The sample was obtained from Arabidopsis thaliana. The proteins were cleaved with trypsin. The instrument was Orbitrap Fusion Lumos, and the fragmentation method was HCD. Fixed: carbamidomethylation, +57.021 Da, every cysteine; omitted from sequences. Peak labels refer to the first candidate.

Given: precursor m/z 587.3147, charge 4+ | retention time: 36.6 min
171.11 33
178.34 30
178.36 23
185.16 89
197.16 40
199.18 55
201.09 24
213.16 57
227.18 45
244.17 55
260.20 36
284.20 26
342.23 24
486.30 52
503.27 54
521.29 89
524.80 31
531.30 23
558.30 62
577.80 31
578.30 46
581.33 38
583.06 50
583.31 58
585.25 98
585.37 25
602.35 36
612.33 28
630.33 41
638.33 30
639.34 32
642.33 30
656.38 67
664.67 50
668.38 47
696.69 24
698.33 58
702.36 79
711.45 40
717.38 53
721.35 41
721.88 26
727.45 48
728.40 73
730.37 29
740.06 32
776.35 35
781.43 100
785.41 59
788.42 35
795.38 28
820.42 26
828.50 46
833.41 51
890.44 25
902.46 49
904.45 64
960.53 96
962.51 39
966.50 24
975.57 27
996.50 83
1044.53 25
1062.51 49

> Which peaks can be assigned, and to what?
260.20: y2, 284.20: LLG internal, 521.29: y13³⁺, 581.33: y5, 583.06: precursor-NH3⁴⁺, 583.31: precursor-NH3⁴⁺ iso1, 639.34: b6-NH3, 664.67: y17³⁺, 668.38: y11²⁺, 702.36: y18³⁺, 728.40: y6, 740.06: y19³⁺, 781.43: y13²⁺, 785.41: b7, 962.51: b17²⁺, 966.50: y8, 996.50: y17²⁺, 1044.53: y18-NH3²⁺

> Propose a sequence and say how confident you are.
KLLGEDEPEKLQTHFSAYIK, probability 0.99
Probable co-eluting peptide: HAFDNLCNADLNDLK, charge 3, m/z 587.27; its peaks: 585.25: b5, 602.35: y5, 698.33: b6, 717.38: y6, 788.42: y7, 902.46: y8